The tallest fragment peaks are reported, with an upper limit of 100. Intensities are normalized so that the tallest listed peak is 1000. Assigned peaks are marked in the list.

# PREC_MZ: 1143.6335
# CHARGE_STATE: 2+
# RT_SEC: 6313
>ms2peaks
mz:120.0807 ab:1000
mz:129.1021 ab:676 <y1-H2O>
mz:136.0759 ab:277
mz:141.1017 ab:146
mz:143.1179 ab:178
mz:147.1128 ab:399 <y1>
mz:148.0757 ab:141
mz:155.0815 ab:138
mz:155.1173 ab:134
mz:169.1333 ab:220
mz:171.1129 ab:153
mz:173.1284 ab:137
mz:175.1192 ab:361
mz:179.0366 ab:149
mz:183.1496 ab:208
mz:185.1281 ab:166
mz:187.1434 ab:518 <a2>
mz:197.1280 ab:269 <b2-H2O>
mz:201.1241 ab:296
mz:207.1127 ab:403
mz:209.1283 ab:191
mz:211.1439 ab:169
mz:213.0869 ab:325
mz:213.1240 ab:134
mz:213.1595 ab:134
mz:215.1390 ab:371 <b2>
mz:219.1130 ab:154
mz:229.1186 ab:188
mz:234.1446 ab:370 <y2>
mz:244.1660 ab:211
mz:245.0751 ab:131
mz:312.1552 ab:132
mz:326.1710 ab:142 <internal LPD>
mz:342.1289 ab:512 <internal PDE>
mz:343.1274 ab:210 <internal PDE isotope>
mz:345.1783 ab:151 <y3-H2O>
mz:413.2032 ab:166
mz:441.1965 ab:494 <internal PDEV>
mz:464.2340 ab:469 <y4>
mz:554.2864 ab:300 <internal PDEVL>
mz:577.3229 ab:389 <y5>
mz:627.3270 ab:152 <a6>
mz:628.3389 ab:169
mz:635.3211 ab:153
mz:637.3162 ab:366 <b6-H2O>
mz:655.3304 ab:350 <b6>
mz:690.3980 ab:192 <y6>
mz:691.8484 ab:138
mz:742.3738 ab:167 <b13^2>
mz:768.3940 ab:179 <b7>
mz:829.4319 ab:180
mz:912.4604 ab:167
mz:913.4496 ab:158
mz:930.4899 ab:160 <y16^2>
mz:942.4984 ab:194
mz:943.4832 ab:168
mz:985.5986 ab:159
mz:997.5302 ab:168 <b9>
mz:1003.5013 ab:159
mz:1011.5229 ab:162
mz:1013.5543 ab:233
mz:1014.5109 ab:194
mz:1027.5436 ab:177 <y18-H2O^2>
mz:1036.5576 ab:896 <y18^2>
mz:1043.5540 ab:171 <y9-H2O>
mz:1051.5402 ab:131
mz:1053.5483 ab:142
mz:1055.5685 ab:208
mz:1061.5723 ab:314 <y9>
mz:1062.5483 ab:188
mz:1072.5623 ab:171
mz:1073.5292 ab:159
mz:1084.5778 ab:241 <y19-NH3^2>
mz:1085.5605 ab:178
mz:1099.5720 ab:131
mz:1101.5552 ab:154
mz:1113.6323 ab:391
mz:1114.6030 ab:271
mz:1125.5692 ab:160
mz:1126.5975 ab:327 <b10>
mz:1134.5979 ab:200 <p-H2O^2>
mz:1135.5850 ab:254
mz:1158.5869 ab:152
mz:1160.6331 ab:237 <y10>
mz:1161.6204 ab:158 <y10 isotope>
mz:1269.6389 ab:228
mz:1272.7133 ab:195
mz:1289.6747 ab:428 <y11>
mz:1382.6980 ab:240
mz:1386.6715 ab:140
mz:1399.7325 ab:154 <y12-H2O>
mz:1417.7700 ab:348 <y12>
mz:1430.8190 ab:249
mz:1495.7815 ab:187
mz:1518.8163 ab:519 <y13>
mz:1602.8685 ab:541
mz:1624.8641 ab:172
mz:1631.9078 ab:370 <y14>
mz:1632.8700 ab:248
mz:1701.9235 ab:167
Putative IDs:
  TLPDEVLTKEVEELILTESK	0.99
PTMs: none
Formula: C101H172N22O37
Monoisotopic mass: 2285.2254 Da
Error: +11.8 ppm
Backbone bonds with an ion: 14 of 19
Protein match: Apoptosis inhibitor 5 (API5, Q9BZZ5)
Location: 161-180
Protein's organism: Homo sapiens
Neutral mass: 2285.252 Da

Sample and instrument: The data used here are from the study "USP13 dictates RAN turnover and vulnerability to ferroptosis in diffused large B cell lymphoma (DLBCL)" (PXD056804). The sample was sourced from Homo sapiens. Sample conditions: strain: HEK293T; material: cells; genotype: empty vector; medium: DMEM with 10% fetal bovine serum; time: 48 h after transfection. Proteins were subjected to digestion with trypsin. How were the spectra acquired? On Q Exactive, using HCD.